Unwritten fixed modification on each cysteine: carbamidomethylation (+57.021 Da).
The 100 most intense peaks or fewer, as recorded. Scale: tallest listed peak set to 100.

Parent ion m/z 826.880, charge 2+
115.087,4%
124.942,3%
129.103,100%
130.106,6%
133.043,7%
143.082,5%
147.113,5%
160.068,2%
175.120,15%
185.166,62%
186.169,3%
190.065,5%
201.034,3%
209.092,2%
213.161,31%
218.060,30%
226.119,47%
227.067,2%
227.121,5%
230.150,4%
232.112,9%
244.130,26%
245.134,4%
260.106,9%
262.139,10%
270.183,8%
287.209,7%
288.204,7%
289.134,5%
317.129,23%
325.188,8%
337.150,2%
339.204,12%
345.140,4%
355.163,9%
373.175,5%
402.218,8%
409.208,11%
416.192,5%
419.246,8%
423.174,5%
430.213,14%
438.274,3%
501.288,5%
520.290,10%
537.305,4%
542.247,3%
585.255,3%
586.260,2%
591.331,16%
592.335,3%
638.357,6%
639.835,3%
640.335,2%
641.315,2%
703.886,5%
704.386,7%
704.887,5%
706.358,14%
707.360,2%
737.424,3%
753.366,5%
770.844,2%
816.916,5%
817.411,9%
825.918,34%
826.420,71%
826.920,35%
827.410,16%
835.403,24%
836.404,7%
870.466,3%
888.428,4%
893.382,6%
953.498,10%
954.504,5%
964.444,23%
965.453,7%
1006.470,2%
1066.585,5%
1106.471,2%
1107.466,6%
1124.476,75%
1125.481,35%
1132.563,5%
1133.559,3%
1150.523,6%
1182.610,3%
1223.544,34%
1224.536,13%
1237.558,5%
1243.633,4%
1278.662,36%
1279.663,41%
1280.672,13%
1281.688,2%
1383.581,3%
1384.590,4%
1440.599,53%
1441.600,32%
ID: IVGCVCEEDATMIR
Estimated confidence: almost certain
Backbone bonds with an ion: 12 of 13
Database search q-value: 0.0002
Source protein: Cytochrome c oxidase subunit 5B, mitochondrial (NEMVEDRAFT_v1g116927, A7SG22)
Taxon: Nematostella vectensis
Measured neutral mass: 1651.745 Da
Stretches of unproven order: I1-V2
Assigned peaks: 133.043 -> C(cam) immonium, 175.120 -> y1, 185.166 -> a2, 186.169 -> a2 M+1, 190.065 -> int(GC-CO), 213.161 -> b2, 218.060 -> int(GC), 232.112 -> int(CV-CO), 245.134 -> int(MI), 260.106 -> int(CV), 270.183 -> b3, 288.204 -> y2, 317.129 -> int(VGC), 402.218 -> y3-NH3, 419.246 -> y3, 430.213 -> b4, 520.290 -> y4, 591.331 -> y5, 592.335 -> y5 M+1, 706.358 -> y6, 707.360 -> y6 M+1, 835.403 -> y7, 836.404 -> y7 M+1, 964.444 -> y8, 965.453 -> y8 M+1, 1106.471 -> y9-H2O, 1124.476 -> y9, 1125.481 -> y9 M+1, 1223.544 -> y10, 1383.581 -> y11, 1384.590 -> y11 M+1, 1440.599 -> y12, 1441.600 -> y12 M+1

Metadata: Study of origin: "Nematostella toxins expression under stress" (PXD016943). In terms of species, the sample is from Nematostella vectensis. Recorded for this sample: material: whole polyps (3 females pooled); strain: North Carolina population; treatment: control (20 °C, normal conditions). The protein sample was treated with trypsin for digestion. These are HCD spectra acquired on Q Exactive.